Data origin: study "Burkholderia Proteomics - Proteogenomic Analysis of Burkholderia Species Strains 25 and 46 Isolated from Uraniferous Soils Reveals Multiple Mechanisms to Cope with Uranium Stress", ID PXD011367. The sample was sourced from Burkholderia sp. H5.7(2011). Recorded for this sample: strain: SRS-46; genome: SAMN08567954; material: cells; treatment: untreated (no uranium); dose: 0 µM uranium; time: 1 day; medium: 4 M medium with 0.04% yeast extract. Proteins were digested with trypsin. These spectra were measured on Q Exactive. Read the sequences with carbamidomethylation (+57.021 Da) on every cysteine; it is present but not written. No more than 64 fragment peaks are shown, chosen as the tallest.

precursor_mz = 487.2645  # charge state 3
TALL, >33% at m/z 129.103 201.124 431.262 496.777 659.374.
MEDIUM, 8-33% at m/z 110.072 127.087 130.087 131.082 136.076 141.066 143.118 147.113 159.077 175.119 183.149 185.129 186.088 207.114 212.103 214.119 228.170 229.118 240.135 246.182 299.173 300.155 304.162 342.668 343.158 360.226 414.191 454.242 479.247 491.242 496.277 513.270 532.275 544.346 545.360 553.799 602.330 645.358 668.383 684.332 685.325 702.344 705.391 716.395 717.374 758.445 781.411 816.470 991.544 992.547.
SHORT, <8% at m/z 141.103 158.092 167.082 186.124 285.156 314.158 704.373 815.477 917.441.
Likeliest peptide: VKSDNTGVDIANVK (near certain)
Modified residues: none | Molecular formula: C61H106N18O23 | Theoretical neutral mass: 1458.7678 Da | Backbone bonds with an ion: 9 of 13 | Residues whose order the peaks leave open: S3-G7
Peak labels:
129.10	y1-H2O+
130.09	y1-NH3+
147.11	y1+
228.17	b2+
246.18	y2+
285.16	int(ANV)
299.17	int(IAN)
300.16	int(DIA)
314.16	b6-H2O++
342.67	b7-H2O++
343.16	b7-NH3++
360.23	y3+
431.26	y4+
454.24	y13+++
544.35	y5+
659.37	y6+
684.33	b7-H2O+
702.34	b7+
758.45	y7+